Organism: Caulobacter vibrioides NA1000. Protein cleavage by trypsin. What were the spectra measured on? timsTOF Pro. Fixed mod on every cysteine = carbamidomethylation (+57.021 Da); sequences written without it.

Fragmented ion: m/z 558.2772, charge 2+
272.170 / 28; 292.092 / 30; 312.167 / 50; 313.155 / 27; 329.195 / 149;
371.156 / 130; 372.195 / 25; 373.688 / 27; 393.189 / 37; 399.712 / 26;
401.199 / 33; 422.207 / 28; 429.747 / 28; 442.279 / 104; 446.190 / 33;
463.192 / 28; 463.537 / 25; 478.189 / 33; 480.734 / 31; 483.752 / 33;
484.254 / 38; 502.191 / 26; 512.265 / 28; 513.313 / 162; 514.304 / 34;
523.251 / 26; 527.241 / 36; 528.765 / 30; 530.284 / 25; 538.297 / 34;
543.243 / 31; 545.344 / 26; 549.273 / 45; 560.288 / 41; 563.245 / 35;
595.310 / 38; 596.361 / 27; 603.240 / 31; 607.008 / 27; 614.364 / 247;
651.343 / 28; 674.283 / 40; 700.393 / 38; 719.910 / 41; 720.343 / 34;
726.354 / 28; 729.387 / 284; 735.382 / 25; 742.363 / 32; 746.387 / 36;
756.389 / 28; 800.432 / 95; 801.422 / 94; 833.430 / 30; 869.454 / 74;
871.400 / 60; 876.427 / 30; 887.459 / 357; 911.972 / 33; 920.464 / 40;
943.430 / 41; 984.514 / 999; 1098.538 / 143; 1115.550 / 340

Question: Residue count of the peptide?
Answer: 11 residues in total.

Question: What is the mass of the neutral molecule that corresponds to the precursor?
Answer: From (m/z − 1.00728) × 2 we get 1114.540 Da.

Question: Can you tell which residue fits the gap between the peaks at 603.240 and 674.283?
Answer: The distance between the peaks is 71.043, which fits the residue mass of alanine (A), 71.037.

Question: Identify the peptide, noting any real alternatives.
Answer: MPSADTALPGR
Reliability: secure
Competing matches: none found

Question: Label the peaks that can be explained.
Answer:
984.514	y10
887.459	y9
1115.550	precursor
729.387	y7
614.364	y6
513.313	y5
329.195	y3
371.156	PSAD internal
442.279	y4
800.432	y8
869.454	y9-18
312.167	y3-17
549.273	precursor-18^2
674.283	b7
484.254	y10-17^2
483.752	y10-18^2
543.243	PSADTA internal
603.240	b6
596.361	y6-18
502.191	b5

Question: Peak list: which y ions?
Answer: y3, y4, y5, y6, y7, y8, y9 and y10.

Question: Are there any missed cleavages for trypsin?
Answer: No.

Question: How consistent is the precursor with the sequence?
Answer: The deviation from the calculated m/z of 558.2793 is -3.8 ppm.

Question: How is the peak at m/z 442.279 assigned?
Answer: What appears at m/z 442.279 is y4, namely the last 4 residues (LPGR), charge 1+.